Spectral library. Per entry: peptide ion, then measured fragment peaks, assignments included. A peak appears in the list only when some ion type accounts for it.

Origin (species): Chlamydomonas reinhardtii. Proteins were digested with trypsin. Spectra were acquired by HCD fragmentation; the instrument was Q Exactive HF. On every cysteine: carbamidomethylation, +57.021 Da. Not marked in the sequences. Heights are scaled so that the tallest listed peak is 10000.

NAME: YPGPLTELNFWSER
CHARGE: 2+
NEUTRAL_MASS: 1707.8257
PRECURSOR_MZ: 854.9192
m/z       相対強度      帰属
=============================
120.081   1903      imm(F)
127.087   1667      internal-PG-CO
136.076   10000     imm(Y)
155.081   5215      internal-PG
158.093   889       y1-NH3
159.092   1667      imm(W)
175.119   4404      y1
183.149   3113      internal-PL-CO
197.128   736       internal-LT-H2O
211.144   743       internal-PL
215.139   834       internal-LT
228.134   869       internal-LN
233.129   1449      a2
252.135   1476      internal-PGP
261.124   1135      b2
268.165   616       internal-GPL
290.153   583       a3
318.147   547       b3
365.219   1116      internal-PGPL
391.198   624       y3
577.273   504       y4
838.393   1317      y6
951.471   1730      y7
1080.510  2009      y8
1181.560  2510      y9
1294.655  1339      y10
1391.719  925       y11
1431.718  670       y12-NH3
1448.719  3418      y12
Certainty: confident, 99%